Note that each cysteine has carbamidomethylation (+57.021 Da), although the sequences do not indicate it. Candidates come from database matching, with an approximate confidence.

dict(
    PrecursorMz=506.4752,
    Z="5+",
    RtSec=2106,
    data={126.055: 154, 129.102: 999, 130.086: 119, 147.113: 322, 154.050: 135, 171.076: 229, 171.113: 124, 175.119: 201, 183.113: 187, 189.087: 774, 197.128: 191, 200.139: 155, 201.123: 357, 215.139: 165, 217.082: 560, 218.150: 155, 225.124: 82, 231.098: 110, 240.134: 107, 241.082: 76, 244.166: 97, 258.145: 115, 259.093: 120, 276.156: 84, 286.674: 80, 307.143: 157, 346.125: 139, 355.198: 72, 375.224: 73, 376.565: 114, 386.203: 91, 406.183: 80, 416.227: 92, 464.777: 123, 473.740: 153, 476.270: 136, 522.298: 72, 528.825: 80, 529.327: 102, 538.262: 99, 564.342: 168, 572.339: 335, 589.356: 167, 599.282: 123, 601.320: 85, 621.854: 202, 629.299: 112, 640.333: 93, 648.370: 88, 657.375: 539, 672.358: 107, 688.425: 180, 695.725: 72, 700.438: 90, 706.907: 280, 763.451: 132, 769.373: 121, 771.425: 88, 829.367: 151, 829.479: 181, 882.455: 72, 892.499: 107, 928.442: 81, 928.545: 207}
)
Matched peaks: y1-H2O 129.102 | a2 189.087 | b2 217.082 | y12(2+) 657.375 | y2-NH3 201.123 | y5 572.339 | y1 147.113 | y13(2+) 706.907 | y8 928.545 | y11(2+) 621.854 | y7 829.479 | y10(2+) 564.342 | y2 218.150 | y2-H2O 200.139 | b3 346.125 | y14(2+) 763.451 | internal-VA 171.113 | y8(2+) 464.777 | internal-EE 259.093 | y1-NH3 130.086 | internal-KE 258.145 | y10(3+) 376.565 | internal-EE-CO 231.098 | y16(2+) 892.499 | internal-KE-H2O 240.134 | y9(2+) M+1 529.327 | internal-ADAK 386.203 | y6 700.438 | y21(3+) 771.425 | y12-H2O(2+) 648.370 | y9(2+) 528.825 | y5(2+) 286.674 | internal-EE-H2O 241.082 | internal-EKP 355.198
Peptide call: SEEVATKEELVADAKVEKPEKAK (99%)
Modifications: none | Chemical formula: C109H186N28O40 | Monoisotopic mass: 2527.3381 Da | Precursor error: +0.6 ppm | Bonds covered: 15 of 22 | Neutral mass: 2527.340 Da | Order not fixed by the main ion series: S1-E2, V4-K7, P19-K21

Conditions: Origin (species): Homo sapiens. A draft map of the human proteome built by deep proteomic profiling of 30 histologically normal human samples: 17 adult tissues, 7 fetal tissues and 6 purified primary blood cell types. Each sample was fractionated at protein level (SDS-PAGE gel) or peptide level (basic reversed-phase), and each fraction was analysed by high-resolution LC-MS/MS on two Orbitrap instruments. The sample: clinical group: histologically normal; time: adult; material: frontal cortex; extract: basic reversed-phase peptide fractionation; method: basic reversed-phase fractionation, LTQ Orbitrap Elite; fraction: 04. Peptides were produced with trypsin as the protease. Method used for fragmentation: HCD.